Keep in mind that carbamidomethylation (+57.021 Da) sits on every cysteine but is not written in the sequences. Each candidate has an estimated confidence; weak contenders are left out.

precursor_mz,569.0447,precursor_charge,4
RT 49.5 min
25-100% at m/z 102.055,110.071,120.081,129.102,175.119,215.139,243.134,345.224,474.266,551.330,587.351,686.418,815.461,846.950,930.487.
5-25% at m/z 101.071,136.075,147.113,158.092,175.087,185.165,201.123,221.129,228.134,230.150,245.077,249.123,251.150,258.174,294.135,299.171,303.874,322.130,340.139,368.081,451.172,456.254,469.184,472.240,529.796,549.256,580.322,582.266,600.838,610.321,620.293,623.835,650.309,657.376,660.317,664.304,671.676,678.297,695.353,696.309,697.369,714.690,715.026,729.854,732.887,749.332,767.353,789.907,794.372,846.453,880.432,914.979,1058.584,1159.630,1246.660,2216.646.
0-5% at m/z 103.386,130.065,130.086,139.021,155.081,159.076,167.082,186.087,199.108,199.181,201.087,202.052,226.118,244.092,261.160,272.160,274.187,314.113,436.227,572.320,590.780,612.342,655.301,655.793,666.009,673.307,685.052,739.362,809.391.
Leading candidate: IEW[+15.9949]HLNAFSTKDEVIEAVR
Assignment confidence: 90%
Other candidates: -
Modifications: oxidation on W3
Chemical formula: C102H157N27O32
Calculated monoisotopic mass: 2272.1488 Da
Matched intensity: 66%
Bond coverage: 17 of 18
Source protein: Collagen alpha-1(XIV) chain (COL14A1, Q05707)
Neutral mass: 2272.150 Da
Marked peaks:
imm(E): 102.06
imm(H): 110.07
imm(F): 120.08
y1-NH3+: 158.09
y1+: 175.12
internal NA: 186.09
internal EA: 201.09
a2+: 215.14
internal LN: 228.13
internal TK: 230.15
b2+: 243.13
internal DE: 245.08
internal HL: 251.15
y2+: 274.19
internal LNA: 299.17
internal W[+15.9949]H: 340.14
y3+: 345.22
internal HLNA: 436.23
internal EW[+15.9949]H-H2O: 451.17
y4-H2O+: 456.25
internal EW[+15.9949]H: 469.18
internal KDEV: 472.24
y4+: 474.27
y9++: 529.80
b9-NH3++: 549.26
y10++: 580.32
b4+: 582.27
y5+: 587.35
y16+++: 610.32
y11++: 623.84
y6+: 686.42
b5+: 695.35
y12++: 697.37
b12++: 729.85
y13++: 732.89
y14++: 789.91
b13++: 794.37
b6+: 809.39
y7+: 815.46
y15++: 846.45
y15++ M+1: 846.95
b7+: 880.43
y16++: 914.98
y8+: 930.49
y9+: 1058.58
y10+: 1159.63
y11+: 1246.66

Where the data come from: The origin of the sample is Homo sapiens. Sample details: material: right atrium biopsy; clinical group: mitral valve regurgitation; fraction: 10. The digesting enzyme was trypsin. Instrument and fragmentation method: Q Exactive, HCD.